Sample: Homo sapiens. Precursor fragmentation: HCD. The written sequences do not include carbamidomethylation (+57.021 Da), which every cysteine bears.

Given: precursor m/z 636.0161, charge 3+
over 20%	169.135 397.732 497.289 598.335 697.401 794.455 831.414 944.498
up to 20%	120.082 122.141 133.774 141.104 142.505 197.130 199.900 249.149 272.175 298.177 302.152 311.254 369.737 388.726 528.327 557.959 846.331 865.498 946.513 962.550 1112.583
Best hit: LPGFLMGDLPAPVTPQPR
Assignment confidence: 0.99
Lower-ranked matches: none close
Intensity explained: 90%
Organism: Homo sapiens
Observed mass: 1905.026 Da
Matched peaks: {"272.175": "y2", "497.289": "y4", "249.149": "y4++", "598.335": "y5", "697.401": "y6", "794.455": "y7", "397.732": "y7++", "865.498": "y8", "962.550": "y9", "528.327": "b5", "831.414": "b8", "944.498": "b9", "1112.583": "b11", "388.726": "y7-H2O++", "169.135": "PV-CO internal", "197.130": "PV internal", "298.177": "PVT internal", "302.152": "PGF internal", "120.082": "imm F"}